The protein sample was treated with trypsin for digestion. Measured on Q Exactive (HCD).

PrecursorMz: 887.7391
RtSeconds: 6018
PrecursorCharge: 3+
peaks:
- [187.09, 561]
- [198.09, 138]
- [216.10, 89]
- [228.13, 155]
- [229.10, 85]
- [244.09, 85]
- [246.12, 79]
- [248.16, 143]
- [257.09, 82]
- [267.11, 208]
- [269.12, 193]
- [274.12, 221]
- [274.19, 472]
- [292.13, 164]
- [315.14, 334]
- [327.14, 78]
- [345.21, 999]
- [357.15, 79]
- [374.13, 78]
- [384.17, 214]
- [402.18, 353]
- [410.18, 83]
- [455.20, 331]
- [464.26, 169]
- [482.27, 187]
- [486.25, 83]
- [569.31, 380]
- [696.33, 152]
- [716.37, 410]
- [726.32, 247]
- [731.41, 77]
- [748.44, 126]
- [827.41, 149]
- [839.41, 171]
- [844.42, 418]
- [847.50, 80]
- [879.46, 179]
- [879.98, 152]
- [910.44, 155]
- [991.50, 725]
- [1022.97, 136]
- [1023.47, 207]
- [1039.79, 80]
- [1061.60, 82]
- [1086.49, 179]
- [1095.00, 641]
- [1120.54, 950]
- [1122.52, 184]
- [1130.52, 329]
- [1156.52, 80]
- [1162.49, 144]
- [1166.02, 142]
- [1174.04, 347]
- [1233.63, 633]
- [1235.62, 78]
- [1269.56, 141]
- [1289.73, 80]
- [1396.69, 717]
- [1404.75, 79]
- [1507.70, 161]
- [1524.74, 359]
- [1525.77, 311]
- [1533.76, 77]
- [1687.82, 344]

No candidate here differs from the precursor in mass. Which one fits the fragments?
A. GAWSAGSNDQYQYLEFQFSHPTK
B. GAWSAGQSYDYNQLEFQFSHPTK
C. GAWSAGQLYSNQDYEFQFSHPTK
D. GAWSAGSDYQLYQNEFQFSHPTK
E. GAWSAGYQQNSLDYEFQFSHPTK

GAWSAGSNDQYQYLEFQFSHPTK, listed as A.

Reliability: secure
Peak annotations: 198.09: SAG-H2O internal; 216.10: SAG internal; 244.09: DQ internal; 246.12: WS-CO internal; 248.16: y2; 274.12: WS internal; 292.13: QY internal; 315.14: b3; 345.21: y3; 374.13: GSND internal; 384.17: b4-H2O; 402.18: b4; 455.20: b5-H2O; 464.26: y4-H2O; 482.27: y4; 569.31: y5; 716.37: y6; 827.41: y7-NH3; 844.42: y7; 991.50: y8; 1022.97: y16++; 1023.47: y16++ iso1; 1086.49: y18-NH3++; 1095.00: y18++; 1120.54: y9; 1130.52: y19++; 1174.04: y20++; 1233.63: y10; 1396.69: y11; 1507.70: y12-NH3; 1524.74: y12; 1687.82: y13